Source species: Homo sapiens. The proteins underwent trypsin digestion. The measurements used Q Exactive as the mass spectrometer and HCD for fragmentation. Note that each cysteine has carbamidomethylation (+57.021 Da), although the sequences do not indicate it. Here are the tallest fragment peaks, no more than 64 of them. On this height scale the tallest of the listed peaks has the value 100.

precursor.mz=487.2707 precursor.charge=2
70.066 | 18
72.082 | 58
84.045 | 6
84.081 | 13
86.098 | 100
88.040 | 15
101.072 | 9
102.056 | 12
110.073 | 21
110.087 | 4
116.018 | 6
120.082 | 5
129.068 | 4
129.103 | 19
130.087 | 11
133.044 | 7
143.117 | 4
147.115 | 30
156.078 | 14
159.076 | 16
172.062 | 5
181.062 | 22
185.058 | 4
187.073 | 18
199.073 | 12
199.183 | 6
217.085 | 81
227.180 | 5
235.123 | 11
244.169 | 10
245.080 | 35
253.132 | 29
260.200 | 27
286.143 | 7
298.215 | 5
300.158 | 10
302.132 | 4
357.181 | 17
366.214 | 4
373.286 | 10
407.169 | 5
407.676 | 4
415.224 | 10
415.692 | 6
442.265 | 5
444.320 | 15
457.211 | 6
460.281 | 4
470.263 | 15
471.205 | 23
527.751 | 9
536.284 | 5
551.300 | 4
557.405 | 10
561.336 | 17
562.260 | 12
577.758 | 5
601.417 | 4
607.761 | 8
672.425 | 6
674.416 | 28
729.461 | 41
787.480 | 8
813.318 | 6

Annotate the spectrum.
- y1, 147.115
- y2, 260.200
- y3, 373.286
- y4, 444.320
- y5, 557.405
- y7, 729.461
- b2, 245.080
- y1-H2O, 129.103
- y1-NH3, 130.087
- a1, 88.040
- a2, 217.085
- internal-EG, 187.073
- internal-LL-CO, 199.183
- internal-LL, 227.180
- internal-GDI, 286.143
- internal-IAL, 298.215
- internal-DIA, 300.158
- internal-GDIA, 357.181
- E-H2O immonium, 84.045
- K-NH3 immonium, 84.081
- L/I immonium, 86.098
- E immonium, 102.056

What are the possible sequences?
DEGDIALLK
Certainty: confident

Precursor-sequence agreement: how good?
+14.4 ppm, based on a calculated m/z of 487.2637.

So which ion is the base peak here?
m/z 86.098, ion L/I immonium, the immonium ion of leucine or isoleucine.

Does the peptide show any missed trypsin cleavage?
None present.

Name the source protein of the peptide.
26S proteasome regulatory subunit 7 (PSMC2, P35998), residues 26 to 34.